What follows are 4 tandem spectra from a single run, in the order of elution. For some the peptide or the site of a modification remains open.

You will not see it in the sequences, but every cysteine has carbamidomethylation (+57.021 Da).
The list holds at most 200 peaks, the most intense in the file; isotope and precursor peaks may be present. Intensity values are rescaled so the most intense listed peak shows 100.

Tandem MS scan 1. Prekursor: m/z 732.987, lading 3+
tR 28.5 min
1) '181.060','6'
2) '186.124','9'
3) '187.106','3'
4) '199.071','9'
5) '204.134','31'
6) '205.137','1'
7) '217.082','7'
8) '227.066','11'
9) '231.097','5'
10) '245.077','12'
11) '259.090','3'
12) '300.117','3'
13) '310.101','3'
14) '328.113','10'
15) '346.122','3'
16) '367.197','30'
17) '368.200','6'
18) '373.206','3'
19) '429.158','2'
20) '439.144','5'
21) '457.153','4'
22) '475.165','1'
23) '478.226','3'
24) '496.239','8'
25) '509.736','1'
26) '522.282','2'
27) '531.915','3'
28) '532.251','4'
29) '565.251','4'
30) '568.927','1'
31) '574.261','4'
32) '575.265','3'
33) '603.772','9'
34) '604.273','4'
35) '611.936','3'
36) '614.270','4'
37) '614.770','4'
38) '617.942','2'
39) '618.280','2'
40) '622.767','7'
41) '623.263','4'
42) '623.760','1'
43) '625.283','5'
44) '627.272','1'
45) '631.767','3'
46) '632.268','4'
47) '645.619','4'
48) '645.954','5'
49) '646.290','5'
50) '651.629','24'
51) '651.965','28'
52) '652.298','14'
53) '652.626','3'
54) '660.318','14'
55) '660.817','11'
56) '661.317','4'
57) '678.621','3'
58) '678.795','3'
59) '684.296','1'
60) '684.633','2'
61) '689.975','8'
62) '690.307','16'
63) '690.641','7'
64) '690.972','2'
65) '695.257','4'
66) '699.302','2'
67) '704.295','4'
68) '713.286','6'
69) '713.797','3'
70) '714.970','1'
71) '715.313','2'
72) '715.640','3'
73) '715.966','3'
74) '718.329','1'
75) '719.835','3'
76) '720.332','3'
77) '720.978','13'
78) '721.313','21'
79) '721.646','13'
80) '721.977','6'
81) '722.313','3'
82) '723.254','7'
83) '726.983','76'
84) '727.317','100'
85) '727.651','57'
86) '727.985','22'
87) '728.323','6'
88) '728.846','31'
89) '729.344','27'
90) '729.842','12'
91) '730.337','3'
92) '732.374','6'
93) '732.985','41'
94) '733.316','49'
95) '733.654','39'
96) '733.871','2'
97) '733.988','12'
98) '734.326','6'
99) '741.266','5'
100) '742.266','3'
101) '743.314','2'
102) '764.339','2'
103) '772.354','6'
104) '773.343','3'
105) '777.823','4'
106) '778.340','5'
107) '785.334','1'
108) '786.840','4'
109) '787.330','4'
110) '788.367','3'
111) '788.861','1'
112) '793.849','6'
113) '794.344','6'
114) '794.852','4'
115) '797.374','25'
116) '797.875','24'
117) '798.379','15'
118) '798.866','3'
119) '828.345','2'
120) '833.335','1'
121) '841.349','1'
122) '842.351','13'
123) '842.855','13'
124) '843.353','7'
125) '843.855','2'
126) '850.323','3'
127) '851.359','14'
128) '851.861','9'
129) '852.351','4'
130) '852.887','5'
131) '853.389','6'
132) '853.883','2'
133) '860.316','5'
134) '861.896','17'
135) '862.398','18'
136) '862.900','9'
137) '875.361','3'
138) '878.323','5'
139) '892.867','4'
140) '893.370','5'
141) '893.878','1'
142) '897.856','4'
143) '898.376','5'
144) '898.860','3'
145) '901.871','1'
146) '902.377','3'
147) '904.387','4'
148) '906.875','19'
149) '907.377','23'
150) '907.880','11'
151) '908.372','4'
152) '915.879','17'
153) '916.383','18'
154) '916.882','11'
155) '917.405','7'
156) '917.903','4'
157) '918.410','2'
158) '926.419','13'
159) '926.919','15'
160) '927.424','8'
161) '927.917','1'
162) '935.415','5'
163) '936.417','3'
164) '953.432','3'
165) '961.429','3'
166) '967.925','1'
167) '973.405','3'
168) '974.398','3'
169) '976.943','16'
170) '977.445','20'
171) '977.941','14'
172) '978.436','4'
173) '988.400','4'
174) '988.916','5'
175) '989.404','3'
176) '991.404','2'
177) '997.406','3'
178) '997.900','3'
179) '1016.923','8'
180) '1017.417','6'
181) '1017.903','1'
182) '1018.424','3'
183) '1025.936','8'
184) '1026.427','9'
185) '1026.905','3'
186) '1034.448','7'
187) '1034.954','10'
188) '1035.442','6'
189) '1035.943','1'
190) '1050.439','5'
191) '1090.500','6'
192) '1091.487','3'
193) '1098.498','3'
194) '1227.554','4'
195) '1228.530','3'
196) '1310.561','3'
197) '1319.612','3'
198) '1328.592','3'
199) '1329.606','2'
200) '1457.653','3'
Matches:
1. EDTEEHHLRDYFEEYGK, likely, 70%
2. EDTEEHHLRDYFEQ[Deamidated]YGK, unlikely, 20%
More than one peptide fits the precursor and some of the fragments.
Interpreted peaks for the leading candidate: parent-H2O+++ M+1 = 727.32; parent-H2O+++ = 726.98; parent-H2O+++ M+2 = 727.65; parent+++ M+1 = 733.32; parent+++ = 732.99; parent+++ M+2 = 733.65; y2 = 204.13; y11++ = 728.85; y3 = 367.20; y15+++ M+1 = 651.97; y11++ M+1 = 729.34; y12++ = 797.37; y12++ M+1 = 797.88; y15+++ = 651.63; b14-NH3++ = 907.38; parent-H2O+++ M+3 = 727.99; y15++ M+1 = 977.45; b14-H2O++ = 906.88; b14++ M+1 = 916.38; y13++ M+1 = 862.40; y13++ = 861.90; b14++ = 915.88; y16+++ M+1 = 690.31; y15++ = 976.94; y14++ M+1 = 926.92; y12++ M+2 = 798.38; b13++ = 851.36; y15+++ M+2 = 652.30; y10++ = 660.32; y15++ M+2 = 977.94; b13-H2O++ M+1 = 842.86; y14++ = 926.42; b13-H2O++ = 842.35; b2 = 245.08; y11++ M+2 = 729.84; parent+++ M+3 = 733.99; y10++ M+1 = 660.82; b14-NH3++ M+1 = 907.88; b2-H2O = 227.07; b14++ M+2 = 916.88; y16++ M+1 = 1034.95; b3-H2O = 328.11; b13++ M+1 = 851.86; y13++ M+2 = 862.90; y9++ = 603.77; y2-H2O = 186.12; y4 = 496.24; y14++ M+2 = 927.42; b16++ = 1025.94; b16-H2O++ = 1016.92; y16+++ = 689.98; y7-H2O = 917.41; a2 = 217.08; y16+++ M+2 = 690.64; b10-H2O++ = 622.77; y16++ = 1034.45; b6-H2O = 723.25; b13-H2O++ M+2 = 843.35; b16-H2O++ M+1 = 1017.42; y6 = 772.35; y3 M+1 = 368.20; y13-H2O++ M+1 = 853.39; y7 = 935.42; b6 = 741.27; y13-H2O++ = 852.89; b7 = 878.32; b7-H2O = 860.32; y5 = 625.28; internal TE = 231.10; y8 = 1050.44; y10++ M+2 = 661.32; b9++ = 574.26; b15-H2O++ = 988.40; b12++ = 786.84; y15++ M+3 = 978.44; b11-H2O++ = 704.30; y9++ M+1 = 604.27; b4-H2O = 457.15; b10++ M+1 = 632.27; b12-H2O++ = 777.82; b10-H2O++ M+1 = 623.26; b9-H2O++ = 565.25; internal EE = 259.09; b10++ = 631.77; b3 = 346.12; y2-NH3 = 187.11; y15+++ M+3 = 652.63; y7 M+1 = 936.42; b15++ = 997.41; y11-NH3++ = 720.33; y12-H2O++ = 788.37; y4-H2O = 478.23; b15++ M+1 = 997.90; y10 = 1319.61; y11-H2O++ = 719.84; b6 M+1 = 742.27; b8-H2O = 973.41; y13-H2O++ M+2 = 853.88; b13-H2O++ M+3 = 843.86; internal HLRD = 522.28; b8 = 991.40; y7-H2O M+1 = 918.41; y16+++ M+3 = 690.97; b4 = 475.17; y2 M+1 = 205.14; b10-H2O++ M+2 = 623.76; y15-H2O++ = 967.93

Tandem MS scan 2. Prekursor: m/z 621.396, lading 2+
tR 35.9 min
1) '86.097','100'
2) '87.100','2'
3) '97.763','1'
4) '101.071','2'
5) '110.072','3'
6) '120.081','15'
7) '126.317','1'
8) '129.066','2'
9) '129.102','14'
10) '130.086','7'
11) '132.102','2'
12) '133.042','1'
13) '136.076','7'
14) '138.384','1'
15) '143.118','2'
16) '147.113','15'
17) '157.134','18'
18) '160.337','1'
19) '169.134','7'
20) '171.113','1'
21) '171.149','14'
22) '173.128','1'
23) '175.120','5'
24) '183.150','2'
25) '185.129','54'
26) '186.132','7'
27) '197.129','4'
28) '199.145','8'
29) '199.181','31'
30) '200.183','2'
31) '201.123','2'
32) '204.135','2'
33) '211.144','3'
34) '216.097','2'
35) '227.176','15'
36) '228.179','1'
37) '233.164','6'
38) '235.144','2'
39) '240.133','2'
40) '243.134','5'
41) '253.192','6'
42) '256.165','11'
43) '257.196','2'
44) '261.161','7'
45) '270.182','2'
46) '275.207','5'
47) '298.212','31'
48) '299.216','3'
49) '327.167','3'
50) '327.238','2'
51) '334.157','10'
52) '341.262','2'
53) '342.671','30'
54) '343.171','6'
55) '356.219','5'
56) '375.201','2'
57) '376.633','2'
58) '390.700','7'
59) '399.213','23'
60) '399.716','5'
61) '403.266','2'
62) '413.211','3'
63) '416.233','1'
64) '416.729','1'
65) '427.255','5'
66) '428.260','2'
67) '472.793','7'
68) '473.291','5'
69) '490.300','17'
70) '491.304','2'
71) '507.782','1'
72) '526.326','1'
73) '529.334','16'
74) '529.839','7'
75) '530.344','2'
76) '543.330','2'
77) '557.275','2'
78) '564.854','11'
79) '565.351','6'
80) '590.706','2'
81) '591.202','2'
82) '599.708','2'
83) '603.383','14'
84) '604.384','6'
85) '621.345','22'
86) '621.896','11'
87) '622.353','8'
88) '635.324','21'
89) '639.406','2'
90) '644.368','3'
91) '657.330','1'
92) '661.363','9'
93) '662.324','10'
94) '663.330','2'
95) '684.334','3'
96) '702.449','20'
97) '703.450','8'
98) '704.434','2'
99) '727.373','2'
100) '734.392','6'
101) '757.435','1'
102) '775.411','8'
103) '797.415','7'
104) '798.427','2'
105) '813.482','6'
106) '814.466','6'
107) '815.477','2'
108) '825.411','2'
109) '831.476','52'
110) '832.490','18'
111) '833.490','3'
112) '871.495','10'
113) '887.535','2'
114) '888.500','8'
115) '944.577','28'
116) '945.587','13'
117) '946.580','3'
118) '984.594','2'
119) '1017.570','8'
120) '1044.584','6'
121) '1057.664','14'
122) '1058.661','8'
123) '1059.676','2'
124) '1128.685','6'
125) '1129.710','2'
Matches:
1. IALLEVLSQKK, confident, 99%
Formula: C57H104N14O16; Matched intensity: 53%; Protein match: Filamin-A (FLNA, P21333); Order not fixed by the main ion series: L4-E5
Interpreted peaks: immonium L/I = 86.10; b2 = 185.13; internal LL-CO = 199.18; b3 = 298.21; y8 = 944.58; y6 = 702.45; a2 = 157.13; y4 = 490.30; y9++ = 529.33; internal LL = 227.18; y1 = 147.11; y1-H2O = 129.10; y5 = 603.38; y9 = 1057.66; y8 M+1 = 945.59; y10++ = 564.85; y9 M+1 = 1058.66; y6 M+1 = 703.45; y8++ = 472.79; y1-NH3 = 130.09; y9++ M+1 = 529.84; b2 M+1 = 186.13; y10++ M+1 = 565.35; y7-H2O = 813.48; y7-NH3 = 814.47; y5 M+1 = 604.38; internal LE = 243.13; y2 = 275.21; internal LLE = 356.22; y8++ M+1 = 473.29; internal ALLE = 427.26; b3 M+1 = 299.22; b6 = 639.41; y4 M+1 = 491.30; immonium L/I M+1 = 87.10; y3 = 403.27; internal LS = 201.12; internal SQ = 216.10; y7-NH3 M+1 = 815.48; internal ALLE M+1 = 428.26; y9++ M+2 = 530.34; immonium Q = 101.07; internal LL-CO M+1 = 200.18; y2-H2O = 257.20; internal LS-CO = 173.13; internal LL M+1 = 228.18

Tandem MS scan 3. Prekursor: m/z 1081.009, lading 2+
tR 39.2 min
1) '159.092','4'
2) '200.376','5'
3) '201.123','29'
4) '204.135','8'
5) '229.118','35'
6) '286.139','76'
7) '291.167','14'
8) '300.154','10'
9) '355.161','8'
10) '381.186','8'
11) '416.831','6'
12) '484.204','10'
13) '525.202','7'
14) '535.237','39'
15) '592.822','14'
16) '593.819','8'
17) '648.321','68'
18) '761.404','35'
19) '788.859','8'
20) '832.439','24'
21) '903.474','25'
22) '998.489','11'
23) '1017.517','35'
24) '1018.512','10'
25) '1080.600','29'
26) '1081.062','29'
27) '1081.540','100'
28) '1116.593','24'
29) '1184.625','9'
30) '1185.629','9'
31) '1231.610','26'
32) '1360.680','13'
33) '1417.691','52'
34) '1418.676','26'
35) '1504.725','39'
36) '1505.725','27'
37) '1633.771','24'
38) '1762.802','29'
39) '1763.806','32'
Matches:
1. [Acetyl]-DLGLSESGEDVNAAILDESGK, confident, 99%
Formula: C89H145N23O39; Matched intensity: 56%; Protein match: Protein disulfide-isomerase A4 (PDIA4, P13667); Order not fixed by the main ion series: D1-S5, D17-E18, G20-K21
Interpreted peaks: y6 = 648.32; y14 = 1417.69; y5 = 535.24; y15 = 1504.73; y10 = 1017.52; y7 = 761.40; internal LD = 229.12; internal LS = 201.12; y15 M+1 = 1505.73; y12 = 1231.61; y9 = 903.47; y11 = 1116.59; y8 = 832.44; y16 = 1633.77; y3 = 291.17; y13 = 1360.68; a3 = 300.15; y10 M+1 = 1018.51; y2 = 204.14

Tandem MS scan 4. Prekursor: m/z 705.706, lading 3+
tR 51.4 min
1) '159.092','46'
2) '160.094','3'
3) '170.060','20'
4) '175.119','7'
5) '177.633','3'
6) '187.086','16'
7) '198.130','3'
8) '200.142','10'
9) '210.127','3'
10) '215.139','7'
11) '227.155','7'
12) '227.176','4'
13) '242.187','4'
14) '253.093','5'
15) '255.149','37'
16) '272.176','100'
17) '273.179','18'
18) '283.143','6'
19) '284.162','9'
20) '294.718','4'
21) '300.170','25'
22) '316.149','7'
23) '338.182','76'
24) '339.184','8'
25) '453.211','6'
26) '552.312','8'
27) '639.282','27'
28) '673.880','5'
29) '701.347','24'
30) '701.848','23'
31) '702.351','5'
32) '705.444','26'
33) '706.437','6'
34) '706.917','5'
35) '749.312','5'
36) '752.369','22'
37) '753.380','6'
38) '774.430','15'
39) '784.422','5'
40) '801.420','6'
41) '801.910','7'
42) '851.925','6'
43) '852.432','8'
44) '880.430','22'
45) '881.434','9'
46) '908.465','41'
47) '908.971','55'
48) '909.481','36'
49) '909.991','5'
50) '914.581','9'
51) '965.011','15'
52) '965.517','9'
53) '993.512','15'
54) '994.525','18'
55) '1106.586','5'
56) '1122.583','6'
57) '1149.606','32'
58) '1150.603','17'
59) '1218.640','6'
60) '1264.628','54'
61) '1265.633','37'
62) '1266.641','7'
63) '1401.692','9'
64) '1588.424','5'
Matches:
1. WILTSLHN[Deamidated]GVIQLWDYR, confident, 99%
Formula: C100H147N25O26; Matched intensity: 75%; Protein match: Coatomer subunit alpha (COPA, P53621); Order not fixed by the main ion series: T4-L6, G9-V10
Interpreted peaks: a2 = 272.18; y2 = 338.18; y15++ M+1 = 908.97; y10 = 1264.63; immonium W = 159.09; y15++ = 908.47; y10 M+1 = 1265.63; y15++ M+2 = 909.48; y9 = 1149.61; y4 = 639.28; b2 = 300.17; y11++ = 701.35; y11++ M+1 = 701.85; y5 = 752.37; y6 = 880.43; a2 M+1 = 273.18; y9 M+1 = 1150.60; y7 = 993.51; y16++ = 965.01; y6 M+1 = 881.43; y11 = 1401.69; y16++ M+1 = 965.52; y2 M+1 = 339.18; y14++ M+1 = 852.43; y1 = 175.12; internal LT = 215.14; y10 M+2 = 1266.64; b10 = 1122.58; y14++ = 851.93; b11-NH3 = 1218.64; y3 = 453.21; y11++ M+2 = 702.35; y15++ M+3 = 909.99; internal HN[Deamidated] = 253.09; internal IL = 227.18; immonium W M+1 = 160.09

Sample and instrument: The sample analysed here came from Homo sapiens. Experimental condition: run type: fraction series; strain: MHCC97H; material: cells; health: hepatocellular carcinoma; method: Q Exactive, data-dependent LC-MS/MS; fraction: fraction 20. Fragmentation technique: HCD.